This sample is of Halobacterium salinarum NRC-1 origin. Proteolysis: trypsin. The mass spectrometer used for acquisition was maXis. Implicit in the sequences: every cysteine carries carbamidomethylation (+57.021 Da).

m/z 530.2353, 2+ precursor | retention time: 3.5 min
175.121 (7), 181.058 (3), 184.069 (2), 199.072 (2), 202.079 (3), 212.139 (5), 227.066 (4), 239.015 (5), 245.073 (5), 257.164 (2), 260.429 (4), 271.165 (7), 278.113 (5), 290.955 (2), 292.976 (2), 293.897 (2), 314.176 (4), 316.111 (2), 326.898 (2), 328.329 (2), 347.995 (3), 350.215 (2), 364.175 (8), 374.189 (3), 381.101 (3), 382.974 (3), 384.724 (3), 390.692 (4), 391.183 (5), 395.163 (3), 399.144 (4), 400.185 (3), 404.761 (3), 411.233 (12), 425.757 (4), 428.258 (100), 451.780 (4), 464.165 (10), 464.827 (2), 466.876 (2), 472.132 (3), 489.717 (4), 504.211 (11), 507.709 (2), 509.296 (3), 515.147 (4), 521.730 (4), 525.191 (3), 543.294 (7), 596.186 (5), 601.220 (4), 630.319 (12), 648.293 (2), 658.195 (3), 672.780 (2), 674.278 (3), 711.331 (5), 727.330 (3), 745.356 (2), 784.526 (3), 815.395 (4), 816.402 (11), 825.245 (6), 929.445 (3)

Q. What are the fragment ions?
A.
y1	175.121
y4	428.258
y5	543.294
y6	630.319
y8	815.395
b2	245.073
b3	316.111
y2-NH3	257.164
y3-NH3	314.176
y4-NH3	411.233
y7-NH3	727.330
y7-NH3^2+	364.175
b2-H2O	227.066
parent-NH3^2+	521.730
int. NS-H2O	184.069
int. NS	202.079

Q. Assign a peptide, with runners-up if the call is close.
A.
* EDANSDPGVR: 0.99